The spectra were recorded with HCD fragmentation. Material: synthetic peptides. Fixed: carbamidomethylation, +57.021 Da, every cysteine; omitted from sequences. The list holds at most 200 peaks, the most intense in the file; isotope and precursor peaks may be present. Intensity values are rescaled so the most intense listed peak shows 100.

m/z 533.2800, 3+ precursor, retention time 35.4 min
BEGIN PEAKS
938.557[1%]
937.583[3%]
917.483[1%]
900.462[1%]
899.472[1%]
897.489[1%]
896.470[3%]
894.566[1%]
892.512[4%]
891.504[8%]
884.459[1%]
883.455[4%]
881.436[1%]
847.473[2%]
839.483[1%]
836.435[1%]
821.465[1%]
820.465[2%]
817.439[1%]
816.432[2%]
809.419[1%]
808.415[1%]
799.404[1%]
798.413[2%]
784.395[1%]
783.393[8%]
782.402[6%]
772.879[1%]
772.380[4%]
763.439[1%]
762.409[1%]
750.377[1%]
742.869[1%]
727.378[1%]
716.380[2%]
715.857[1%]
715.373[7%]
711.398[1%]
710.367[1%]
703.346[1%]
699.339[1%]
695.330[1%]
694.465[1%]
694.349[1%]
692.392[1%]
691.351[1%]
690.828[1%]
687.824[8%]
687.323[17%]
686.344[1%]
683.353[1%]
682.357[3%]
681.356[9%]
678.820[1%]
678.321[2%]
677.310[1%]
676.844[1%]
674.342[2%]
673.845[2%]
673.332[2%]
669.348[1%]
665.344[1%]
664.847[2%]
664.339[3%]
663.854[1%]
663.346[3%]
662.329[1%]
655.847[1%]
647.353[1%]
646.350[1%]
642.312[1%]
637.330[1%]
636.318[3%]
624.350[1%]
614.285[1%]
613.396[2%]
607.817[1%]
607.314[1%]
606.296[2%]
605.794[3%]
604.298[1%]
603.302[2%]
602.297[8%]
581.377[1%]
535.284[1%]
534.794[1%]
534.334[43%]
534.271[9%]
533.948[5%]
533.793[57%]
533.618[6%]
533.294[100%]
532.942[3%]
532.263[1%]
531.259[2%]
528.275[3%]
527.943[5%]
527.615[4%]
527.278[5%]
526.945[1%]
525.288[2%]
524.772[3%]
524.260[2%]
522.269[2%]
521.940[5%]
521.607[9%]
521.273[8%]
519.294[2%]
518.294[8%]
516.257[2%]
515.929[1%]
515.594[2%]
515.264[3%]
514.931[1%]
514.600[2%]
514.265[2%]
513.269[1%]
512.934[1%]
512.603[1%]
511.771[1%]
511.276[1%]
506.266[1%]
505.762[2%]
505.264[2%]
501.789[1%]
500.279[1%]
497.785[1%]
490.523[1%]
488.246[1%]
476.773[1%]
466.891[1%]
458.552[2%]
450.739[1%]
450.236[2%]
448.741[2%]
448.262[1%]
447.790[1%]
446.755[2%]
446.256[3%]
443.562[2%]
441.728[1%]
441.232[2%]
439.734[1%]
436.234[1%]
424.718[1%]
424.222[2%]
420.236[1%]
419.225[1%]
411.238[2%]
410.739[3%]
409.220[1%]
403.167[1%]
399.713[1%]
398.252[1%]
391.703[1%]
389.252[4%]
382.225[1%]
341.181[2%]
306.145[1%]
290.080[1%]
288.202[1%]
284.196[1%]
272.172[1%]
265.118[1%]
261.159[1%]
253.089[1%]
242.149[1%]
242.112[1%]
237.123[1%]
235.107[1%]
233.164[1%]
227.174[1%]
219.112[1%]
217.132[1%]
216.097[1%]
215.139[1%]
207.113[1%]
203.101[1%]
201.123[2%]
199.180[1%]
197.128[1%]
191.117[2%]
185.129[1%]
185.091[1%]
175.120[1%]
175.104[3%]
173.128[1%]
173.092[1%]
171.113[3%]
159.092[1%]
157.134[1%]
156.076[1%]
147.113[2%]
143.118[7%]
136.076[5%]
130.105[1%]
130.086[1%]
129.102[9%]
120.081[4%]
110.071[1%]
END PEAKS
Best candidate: KCEIALTTYETLR [0.99]
Modified residues: only the fixed ones
Molecular formula: C69H116N18O23S
Explained intensity: 17%
Precursor neutral mass: 1596.818 Da
Assignments: 136.076 (immonium Y), 175.120 (y1), 288.202 (y2), 341.181 (y5(2+)), 389.252 (y3), 391.703 (y6(2+)), 399.713 (b7-H2O(2+)), 403.167 (internal CEI), 450.236 (b8-H2O(2+)), 450.739 (b8-H2O(2+) isotope), 500.279 (y4-H2O), 518.294 (y4), 519.294 (y4 isotope), 525.288 (y9-H2O(2+)), 527.278 (p-H2O(3+)), 527.615 (p-H2O(3+) isotope), 531.259 (b4), 532.263 (b4 isotope), 602.297 (b5), 603.302 (b5 isotope), 646.350 (y11-H2O(2+)), 663.346 (y5-H2O), 664.339 (y5-NH3), 665.344 (y5-NH3 isotope), 681.356 (y5), 682.357 (y5 isotope), 703.346 (b12-H2O(2+)), 715.373 (b6), 716.380 (b6 isotope), 782.402 (y6), 798.413 (b7-H2O), 799.404 (b7-NH3), 816.432 (b7), 817.439 (b7 isotope), 883.455 (y7), 884.459 (y7 isotope), 899.472 (b8-H2O), 900.462 (b8-NH3), 917.483 (b8)